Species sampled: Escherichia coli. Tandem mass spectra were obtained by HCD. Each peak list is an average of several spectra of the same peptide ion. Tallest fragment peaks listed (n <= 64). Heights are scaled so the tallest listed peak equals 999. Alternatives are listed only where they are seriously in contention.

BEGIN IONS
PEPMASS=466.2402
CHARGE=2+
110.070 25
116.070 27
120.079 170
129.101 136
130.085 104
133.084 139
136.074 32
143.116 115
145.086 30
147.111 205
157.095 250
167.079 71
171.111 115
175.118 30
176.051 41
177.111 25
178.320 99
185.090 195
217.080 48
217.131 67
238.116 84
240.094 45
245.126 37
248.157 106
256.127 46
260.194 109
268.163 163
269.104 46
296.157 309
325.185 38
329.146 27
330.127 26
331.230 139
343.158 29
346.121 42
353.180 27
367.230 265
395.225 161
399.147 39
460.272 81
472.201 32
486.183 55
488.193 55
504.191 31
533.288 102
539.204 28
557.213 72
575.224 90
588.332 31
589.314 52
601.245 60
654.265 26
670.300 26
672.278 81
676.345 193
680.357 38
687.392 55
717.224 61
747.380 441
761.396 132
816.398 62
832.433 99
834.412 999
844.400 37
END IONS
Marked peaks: y1 (147.111), y2 (260.194), y3 (331.230), y4 (460.272), y5 (589.314), y6 (676.345), y7 (747.380), y8 (834.412), b2 (185.090), b3 (256.127), b4 (343.158), b5 (472.201), b6 (601.245), b7 (672.278), y1-H2O (129.101), y1-NH3 (130.085), y8-H2O (816.398), b2-H2O (167.079), b3-H2O (238.116), b7-H2O (654.265), a2 (157.095), internal SE (217.080), internal EEA (330.127), internal SEE (346.121)
Ranked matches:
1. PSASEEALK - 0.99
Modifications: none
Chemical formula: C39H66N10O16
Theoretical neutral mass: 930.4658 Da
Explained intensity: 53%
Bonds covered: 8 of 8
From protein: Bifunctional purine biosynthesis protein PurH (purH, P15639)
Species: Escherichia coli
Order not fixed by the main ion series: none